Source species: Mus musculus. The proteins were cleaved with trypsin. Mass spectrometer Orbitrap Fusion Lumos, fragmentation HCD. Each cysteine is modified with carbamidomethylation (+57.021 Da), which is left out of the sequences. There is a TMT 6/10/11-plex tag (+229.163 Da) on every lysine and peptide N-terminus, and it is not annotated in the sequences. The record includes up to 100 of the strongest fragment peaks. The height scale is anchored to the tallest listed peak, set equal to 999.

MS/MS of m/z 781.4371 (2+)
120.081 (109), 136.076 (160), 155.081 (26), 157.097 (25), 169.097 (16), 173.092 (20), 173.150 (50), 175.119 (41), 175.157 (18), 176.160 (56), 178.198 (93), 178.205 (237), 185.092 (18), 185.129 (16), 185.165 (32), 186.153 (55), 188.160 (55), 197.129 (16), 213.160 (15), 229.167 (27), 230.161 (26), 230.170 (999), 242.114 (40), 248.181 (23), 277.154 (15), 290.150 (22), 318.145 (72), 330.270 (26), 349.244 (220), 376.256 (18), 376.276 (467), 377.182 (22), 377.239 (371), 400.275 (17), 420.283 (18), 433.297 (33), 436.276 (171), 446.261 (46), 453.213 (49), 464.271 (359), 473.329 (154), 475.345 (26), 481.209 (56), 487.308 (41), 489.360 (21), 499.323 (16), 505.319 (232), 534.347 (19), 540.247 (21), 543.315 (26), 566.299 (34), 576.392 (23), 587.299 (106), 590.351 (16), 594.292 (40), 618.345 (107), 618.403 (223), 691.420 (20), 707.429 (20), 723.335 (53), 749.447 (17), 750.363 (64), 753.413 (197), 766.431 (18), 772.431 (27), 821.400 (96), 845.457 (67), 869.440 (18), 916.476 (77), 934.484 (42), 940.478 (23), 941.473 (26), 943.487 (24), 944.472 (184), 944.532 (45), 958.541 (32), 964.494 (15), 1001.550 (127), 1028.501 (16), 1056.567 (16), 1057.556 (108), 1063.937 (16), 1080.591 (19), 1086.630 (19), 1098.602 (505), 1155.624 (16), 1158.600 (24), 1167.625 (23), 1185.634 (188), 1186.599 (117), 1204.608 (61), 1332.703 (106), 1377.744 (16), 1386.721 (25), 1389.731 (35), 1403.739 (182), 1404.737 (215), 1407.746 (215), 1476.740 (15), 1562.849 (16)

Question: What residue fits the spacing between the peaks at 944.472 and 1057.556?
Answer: gap=113.084; residue=leucine or isoleucine (L/I); residue mass=113.084

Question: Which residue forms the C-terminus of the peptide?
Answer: That is lysine (K).

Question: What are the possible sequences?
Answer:
1) FSPGYYLEK	99%

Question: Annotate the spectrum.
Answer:
m/z 120.08: imm. F
m/z 136.08: imm. Y
m/z 155.08: int(PG)
m/z 157.10: int(SP-CO)
m/z 185.09: int(SP)
m/z 230.17: whole tag
m/z 242.11: int(SPG)
m/z 277.15: int(YL)
m/z 318.15: int(PGY)
m/z 349.24: a1
m/z 376.28: y1
m/z 377.24: b1
m/z 436.28: a2
m/z 446.26: b2-H2O
m/z 464.27: b2
m/z 481.21: int(PGYY)
m/z 487.31: y2-H2O
m/z 505.32: y2
m/z 543.32: b3-H2O
m/z 590.35: a4
m/z 594.29: int(PGYYL)
m/z 618.35: b4
m/z 618.40: y3
m/z 723.34: int(PGYYLE)
m/z 772.43: prec-H2O++
m/z 916.48: a6
m/z 944.47: b6
m/z 944.53: y5
m/z 1001.55: y6
m/z 1057.56: b7
m/z 1080.59: y7-H2O
m/z 1098.60: y7
m/z 1158.60: a8
m/z 1167.63: y8-H2O
m/z 1185.63: y8
m/z 1186.60: b8

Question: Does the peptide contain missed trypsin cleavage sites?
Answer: None.

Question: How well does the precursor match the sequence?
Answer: Theoretical m/z = 781.4370, thus error = +0.2 ppm.

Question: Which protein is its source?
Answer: UDP-glucuronosyltransferase (Ugt2b36, Q3UEP4), residues 175 to 183.